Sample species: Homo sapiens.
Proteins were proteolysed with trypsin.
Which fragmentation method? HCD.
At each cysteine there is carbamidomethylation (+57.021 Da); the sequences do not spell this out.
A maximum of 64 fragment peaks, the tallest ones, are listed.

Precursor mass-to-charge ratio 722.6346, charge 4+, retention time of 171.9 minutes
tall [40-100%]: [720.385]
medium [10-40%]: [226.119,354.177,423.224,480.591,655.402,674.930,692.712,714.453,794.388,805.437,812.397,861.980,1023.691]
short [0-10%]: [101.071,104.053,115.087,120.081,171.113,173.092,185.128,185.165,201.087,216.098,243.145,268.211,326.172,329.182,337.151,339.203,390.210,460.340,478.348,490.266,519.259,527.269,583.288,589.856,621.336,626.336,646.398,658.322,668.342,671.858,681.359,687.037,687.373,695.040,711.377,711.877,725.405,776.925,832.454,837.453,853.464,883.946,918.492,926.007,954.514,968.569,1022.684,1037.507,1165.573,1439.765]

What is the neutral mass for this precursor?
Using (m/z − 1.00728) × 4, the mass is 2886.509 Da.

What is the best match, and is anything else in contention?
  QPIPASSMPQQIGIPTSSLTQVVHSAGR (95%)

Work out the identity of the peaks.
390.210 y4, 527.269 y5, 626.336 y6, 725.405 y7, 853.464 y8, 954.514 y9, 621.336 y12^2, 671.858 y13^2, 1439.765 y14, 720.385 y14^2, 480.591 y14^3, 776.925 y15^2, 805.437 y16^2, 861.980 y17^2, 926.007 y18^2, 692.712 y20^3, 226.119 b2, 339.203 b3, 681.359 b7, 812.397 b8, 1037.507 b10, 1165.573 b11, 711.377 y14-H2O^2, 711.877 y14-NH3^2, 490.266 b5-NH3, 794.388 b8-H2O, 101.071 a1, 171.113 IG internal, 216.098 SAG internal, 329.182 TQV internal, 354.177 PQQ internal, 104.053 imm M

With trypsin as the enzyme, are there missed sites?
Zero.